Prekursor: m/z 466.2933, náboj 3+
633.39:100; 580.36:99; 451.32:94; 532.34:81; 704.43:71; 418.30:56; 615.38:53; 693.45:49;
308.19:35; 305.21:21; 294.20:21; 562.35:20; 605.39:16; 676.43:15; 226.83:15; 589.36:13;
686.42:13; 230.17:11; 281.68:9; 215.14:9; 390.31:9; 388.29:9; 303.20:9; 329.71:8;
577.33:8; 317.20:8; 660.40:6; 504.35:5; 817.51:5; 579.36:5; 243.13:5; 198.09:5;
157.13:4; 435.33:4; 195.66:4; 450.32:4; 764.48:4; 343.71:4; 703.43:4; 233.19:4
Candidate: (+304.21)-LNTALEK(+304.21), probability 99%
PTMs: a TMTpro tag on the N-terminus and a TMTpro tag on K7; Intensity explained: 80%; Residues whose order the peaks leave open: none
Assigned peaks: b_3 at 633.39; y_2 at 580.36; y_1 at 451.32; b_2 at 532.34; b_4 at 704.43; b_1 at 418.30; b_3-H2O at 615.38; y_3 at 693.45; tag ion at 305.21; y_2-H2O at 562.35; a_3 at 605.39; a_4 at 676.43; b_4-H2O at 686.42; y_2-H2O 2+ at 281.68; int. LE-CO at 215.14; a_1 at 390.31; a_2 at 504.35; b_5 at 817.51; int. LE at 243.13; y_4 at 764.48

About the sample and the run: Cleavage enzyme: trypsin. The experiment used Orbitrap Fusion Lumos as its mass spectrometer.